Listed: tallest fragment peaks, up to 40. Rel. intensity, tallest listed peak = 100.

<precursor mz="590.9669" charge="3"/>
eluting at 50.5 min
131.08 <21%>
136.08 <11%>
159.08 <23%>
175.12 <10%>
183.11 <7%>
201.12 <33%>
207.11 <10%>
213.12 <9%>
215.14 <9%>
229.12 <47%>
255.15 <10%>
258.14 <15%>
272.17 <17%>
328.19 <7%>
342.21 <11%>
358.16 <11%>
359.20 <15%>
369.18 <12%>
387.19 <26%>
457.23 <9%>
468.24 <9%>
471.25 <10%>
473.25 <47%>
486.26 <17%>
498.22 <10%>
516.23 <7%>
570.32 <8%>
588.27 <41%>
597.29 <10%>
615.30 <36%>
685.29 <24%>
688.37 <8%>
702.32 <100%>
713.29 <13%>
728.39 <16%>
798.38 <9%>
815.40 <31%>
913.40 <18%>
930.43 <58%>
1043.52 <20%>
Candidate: SAVEVEILDINDNSPR
ID confidence: secure, 99%
Modifications: none; Calculated monoisotopic mass: 1769.8796 Da; Error: -0.4 ppm; Backbone bonds with an ion: 14 of 15; Source protein: Protocadherin alpha-C2 (PCDHAC2, Q9Y5I4); Residues: 132-147; Species: Homo sapiens; Observed mass: 1769.879 Da; Order not shown by the fragments: S1-A2
Fragment annotation: 131.08 a2, 159.08 b2, 175.12 y1, 201.12 internal VE-CO, 229.12 internal VE, 255.15 y2-NH3, 258.14 b3, 272.17 y2, 328.19 internal VEV, 342.21 internal VEI, 358.16 internal EVE, 359.20 y3, 369.18 b4-H2O, 387.19 b4, 457.23 internal VEVE, 468.24 b5-H2O, 471.25 internal EVEI, 473.25 y4, 486.26 b5, 588.27 y5, 597.29 b6-H2O, 615.30 b6, 685.29 y6-NH3, 702.32 y6, 728.39 b7, 798.38 y7-NH3, 815.40 y7, 913.40 y8-NH3, 930.43 y8, 1043.52 y9

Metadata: Sample from Homo sapiens. MS2 fragmentation method: HCD.